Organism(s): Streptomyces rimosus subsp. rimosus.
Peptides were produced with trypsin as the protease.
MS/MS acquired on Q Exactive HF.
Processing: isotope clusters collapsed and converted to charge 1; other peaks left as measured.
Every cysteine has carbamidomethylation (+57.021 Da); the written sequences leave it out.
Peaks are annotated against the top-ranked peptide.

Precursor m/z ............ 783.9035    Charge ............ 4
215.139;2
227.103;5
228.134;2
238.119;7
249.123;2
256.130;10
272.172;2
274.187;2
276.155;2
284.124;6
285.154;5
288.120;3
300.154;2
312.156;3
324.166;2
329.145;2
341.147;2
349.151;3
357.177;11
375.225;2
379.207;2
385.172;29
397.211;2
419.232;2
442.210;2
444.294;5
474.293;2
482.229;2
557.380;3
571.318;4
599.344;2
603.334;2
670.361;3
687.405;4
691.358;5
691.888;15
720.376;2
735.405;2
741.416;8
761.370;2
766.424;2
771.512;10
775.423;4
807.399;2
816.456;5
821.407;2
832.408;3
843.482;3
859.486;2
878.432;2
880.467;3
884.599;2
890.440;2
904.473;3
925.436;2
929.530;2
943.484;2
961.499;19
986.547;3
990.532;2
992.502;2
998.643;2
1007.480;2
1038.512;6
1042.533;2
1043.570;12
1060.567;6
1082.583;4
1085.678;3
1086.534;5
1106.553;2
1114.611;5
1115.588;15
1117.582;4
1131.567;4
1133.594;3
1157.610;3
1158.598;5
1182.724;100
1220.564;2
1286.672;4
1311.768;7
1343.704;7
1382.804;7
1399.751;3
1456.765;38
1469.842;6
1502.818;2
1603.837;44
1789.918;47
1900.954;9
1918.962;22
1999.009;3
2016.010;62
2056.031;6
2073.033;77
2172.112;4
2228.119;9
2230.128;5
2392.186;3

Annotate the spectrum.
| m/z | ion |
|---|---|
| 227.10 | internal-PE |
| 228.13 | internal-GLG |
| 274.19 | y2 |
| 284.12 | internal-GPE |
| 419.23 | internal-LAAY |
| 599.34 | b5 |
| 720.38 | y13-NH3++ |
| 741.42 | b7 |
| 843.48 | y7 |
| 904.47 | b8 |
| 943.48 | b9-H2O |
| 961.50 | b9 |
| 1060.57 | b10 |
| 1106.55 | y20-NH3++ |
| 1114.61 | y9 |
| 1117.58 | b11 |
| 1286.67 | y11 |
| 1343.70 | b13 |
| 1399.75 | y12 |
| 1456.77 | y13 |
| 1603.84 | y14 |
| 1789.92 | y15 |
| 1900.95 | y16-H2O |
| 1918.96 | y16 |
| 1999.01 | y17-NH3 |
| 2016.01 | y17 |
| 2056.03 | y18-NH3 |
| 2073.03 | y18 |
| 2172.11 | y19 |
| 2392.19 | y21 |

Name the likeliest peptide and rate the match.
VKEELAAYGVGPEWFGLGDRDFATHIVR - 99%

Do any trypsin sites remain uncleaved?
2 (after K2 and R20).